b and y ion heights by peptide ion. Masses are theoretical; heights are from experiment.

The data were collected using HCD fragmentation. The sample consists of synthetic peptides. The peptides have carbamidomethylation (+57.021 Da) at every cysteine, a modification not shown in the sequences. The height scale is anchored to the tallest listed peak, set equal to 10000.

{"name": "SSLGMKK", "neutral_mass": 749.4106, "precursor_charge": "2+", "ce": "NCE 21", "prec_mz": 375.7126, "peaks": [[147.113,1700,"y1"],[175.071,4800,"b2"],[275.208,600,"y2"],[288.681,3601,"y5++"],[332.197,3601,"y6++"],[345.177,400,"b4"],[406.248,600,"y3"],[463.270,9302,"y4"],[476.217,300,"b5"],[576.354,10000,"y5"],[604.312,300,"b6"],[663.386,1801,"y6"]]}

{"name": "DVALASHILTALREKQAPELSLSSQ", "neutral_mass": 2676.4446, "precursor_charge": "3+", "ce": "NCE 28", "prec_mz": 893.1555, "peaks": [[147.076,6470,"y1"],[215.103,5884,"b2"],[234.108,2354,"y2"],[286.140,10000,"b3"],[321.140,1177,"y3"],[399.224,3530,"b4"],[470.261,1765,"b5"],[694.352,1177,"b7"],[807.436,2354,"b8"],[809.967,1177,"b15++"],[860.436,2354,"y8"],[879.473,1177,"y16++"],[909.515,5884,"b17++"],[920.520,1177,"b9"],[936.015,1765,"y17++"],[992.557,1765,"y18++"],[1022.563,2942,"b19++"],[1061.087,1765,"y19++"],[1079.105,4119,"b20++"],[1104.603,2942,"y20++"],[1122.621,3530,"b21++"],[1140.121,4707,"y21++"],[1179.163,3530,"b22++"],[1196.663,2354,"y22++"],[1222.679,2354,"b23++"],[1232.182,2354,"y23++"]]}

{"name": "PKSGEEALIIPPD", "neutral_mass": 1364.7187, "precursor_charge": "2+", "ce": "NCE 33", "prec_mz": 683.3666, "peaks": [[134.045,200,"y1"],[226.155,300,"b2"],[231.098,3501,"y2"],[328.150,10000,"y3"],[406.711,200,"b8++"],[441.234,200,"y4"],[499.251,100,"b5"],[628.294,200,"b6"],[699.331,400,"b7"],[812.415,1200,"b8"],[925.499,2400,"b9"],[1038.583,2700,"b10"]]}

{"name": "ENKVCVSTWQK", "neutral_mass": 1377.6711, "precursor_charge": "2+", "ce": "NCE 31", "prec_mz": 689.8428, "peaks": [[147.113,2000,"y1"],[244.093,700,"b2"],[275.171,1801,"y2"],[372.188,1100,"b3"],[461.251,1700,"y3"],[471.256,3000,"b4"],[562.298,1400,"y4"],[568.300,3601,"y9++"],[625.322,1600,"y10++"],[631.287,700,"b5"],[649.330,3999,"y5"],[730.355,500,"b6"],[748.399,2100,"y6"],[817.387,300,"b7"],[908.429,10000,"y7"],[918.435,600,"b8"],[1007.498,6201,"y8"],[1104.514,400,"b9"],[1135.593,1000,"y9"],[1232.573,300,"b10"]]}

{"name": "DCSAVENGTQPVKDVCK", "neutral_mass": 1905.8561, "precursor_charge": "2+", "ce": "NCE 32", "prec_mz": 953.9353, "peaks": [[147.113,1000,"y1"],[276.065,4099,"b2"],[307.143,6699,"y2"],[363.097,3000,"b3"],[406.212,2300,"y3"],[434.134,5801,"b4"],[521.239,3501,"y4"],[533.202,3899,"b5"],[623.316,200,"y11++"],[649.334,4099,"y5"],[662.245,1400,"b6"],[687.838,1000,"y12++"],[737.372,1400,"y13++"],[748.402,300,"y6"],[772.891,1100,"y14++"],[776.288,400,"b7"],[816.406,1100,"y15++"],[833.309,400,"b8"],[845.455,10000,"y7"],[896.422,1801,"y16++"],[934.357,700,"b9"],[973.514,400,"y8"],[1062.416,600,"b10"],[1074.561,1200,"y9"],[1131.583,3301,"y10"],[1245.626,4399,"y11"],[1374.668,3701,"y12"],[1473.737,1300,"y13"],[1501.659,1000,"b14"],[1544.774,300,"y14"],[1600.727,400,"b15"]]}

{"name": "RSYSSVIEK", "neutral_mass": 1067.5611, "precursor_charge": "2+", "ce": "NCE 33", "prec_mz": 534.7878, "peaks": [[147.113,3899,"y1"],[276.155,3301,"y2"],[340.672,200,"b6++"],[389.239,1400,"y3"],[488.308,100,"y4"],[494.236,200,"b4"],[581.268,2500,"b5"],[680.336,10000,"b6"],[793.420,6602,"b7"],[912.467,300,"y8"],[922.463,4500,"b8"]]}

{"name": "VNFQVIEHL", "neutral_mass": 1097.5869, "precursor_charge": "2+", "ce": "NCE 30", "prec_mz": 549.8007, "peaks": [[132.102,1200,"y1"],[214.119,10000,"b2"],[269.161,6802,"y2"],[361.187,2800,"b3"],[398.203,3601,"y3"],[443.245,900,"y7++"],[489.246,1000,"b4"],[511.287,5098,"y4"],[588.314,200,"b5"],[610.356,6499,"y5"],[738.414,2800,"y6"],[885.483,6299,"y7"],[999.526,2200,"y8"]]}

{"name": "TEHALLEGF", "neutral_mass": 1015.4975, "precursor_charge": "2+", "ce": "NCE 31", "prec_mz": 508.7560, "peaks": [[166.086,10000,"y1"],[223.108,5801,"y2"],[333.184,100,"b6++"],[352.150,100,"y3"],[368.156,2100,"b3"],[439.194,4299,"b4"],[552.278,5098,"b5"],[665.362,2400,"b6"],[794.404,1400,"b7"],[851.426,700,"b8"]]}

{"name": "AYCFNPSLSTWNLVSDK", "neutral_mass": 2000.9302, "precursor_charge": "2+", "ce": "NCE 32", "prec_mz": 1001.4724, "peaks": [[147.113,1300,"y1"],[235.108,2900,"b2"],[262.140,1200,"y2"],[349.172,7202,"y3"],[395.138,10000,"b3"],[448.240,3301,"y4"],[542.207,600,"b4"],[561.324,1600,"y5"],[656.250,1000,"b5"],[673.851,800,"y12++"],[675.367,2700,"y6"],[861.446,1400,"y7"],[953.419,200,"b8"],[962.494,1500,"y8"],[1049.526,3401,"y9"],[1162.610,1000,"y10"],[1249.642,1000,"y11"],[1346.695,9502,"y12"],[1460.738,1801,"y13"],[1607.806,800,"y14"],[1767.837,100,"y15"]]}

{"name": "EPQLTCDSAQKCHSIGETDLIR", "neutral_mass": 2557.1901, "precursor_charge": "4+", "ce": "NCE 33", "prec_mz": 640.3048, "peaks": [[175.119,2500,"y1"],[288.203,781,"y2"],[401.287,2656,"y3"],[516.314,1094,"y4"],[543.279,469,"y14+++"],[572.290,625,"y15+++"],[617.362,2344,"y5"],[650.819,938,"y11++"],[663.975,3281,"y17+++"],[697.658,5625,"y18+++"],[714.867,1719,"y12++"],[735.353,2188,"y19+++"],[746.404,1094,"y6"],[778.896,938,"y13++"],[803.426,10000,"y7"],[814.415,1250,"y14++"],[857.931,2812,"y15++"],[915.444,3906,"y16++"],[916.510,3125,"y8"],[995.459,2188,"y17++"],[1003.542,2812,"y9"],[1045.983,1406,"y18++"],[1140.601,1094,"y10"],[1300.631,469,"y11"]]}

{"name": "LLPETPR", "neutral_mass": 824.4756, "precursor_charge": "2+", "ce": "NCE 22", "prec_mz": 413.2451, "peaks": [[227.175,1100,"b2"],[300.161,10000,"y5++"],[356.703,100,"y6++"],[373.219,300,"y3"],[502.262,300,"y4"],[599.315,4700,"y5"]]}

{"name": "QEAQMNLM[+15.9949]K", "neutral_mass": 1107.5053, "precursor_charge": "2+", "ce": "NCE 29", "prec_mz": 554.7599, "peaks": [[147.113,4600,"y1"],[258.108,3501,"b2"],[294.148,5000,"y2"],[329.146,4399,"b3"],[390.691,1300,"y6++"],[407.232,3401,"y3"],[426.209,1400,"y7++"],[521.275,6899,"y4"],[652.316,10000,"y5"],[780.374,3799,"y6"],[851.411,9199,"y7"],[980.454,1801,"y8"]]}

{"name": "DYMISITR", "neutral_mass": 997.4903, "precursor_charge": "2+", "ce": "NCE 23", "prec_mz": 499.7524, "peaks": [[175.119,300,"y1"],[276.167,700,"y2"],[279.098,8701,"b2"],[295.187,100,"y5++"],[360.707,1600,"y6++"],[389.251,1100,"y3"],[410.138,5098,"b3"],[442.239,200,"y7++"],[476.283,10000,"y4"],[523.222,900,"b4"],[589.367,9399,"y5"],[610.254,200,"b5"],[720.407,8901,"y6"]]}

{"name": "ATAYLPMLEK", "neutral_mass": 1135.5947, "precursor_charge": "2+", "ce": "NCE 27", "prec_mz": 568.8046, "peaks": [[147.113,600,"y1"],[173.092,3301,"b2"],[244.129,400,"b3"],[276.155,200,"y2"],[365.712,200,"y6++"],[389.239,400,"y3"],[407.193,900,"b4"],[447.244,300,"y7++"],[482.762,100,"y8++"],[520.277,800,"b5"],[533.286,300,"y9++"],[617.333,10000,"y5"],[730.417,5200,"y6"],[893.480,6699,"y7"],[964.517,9102,"y8"],[1065.565,200,"y9"]]}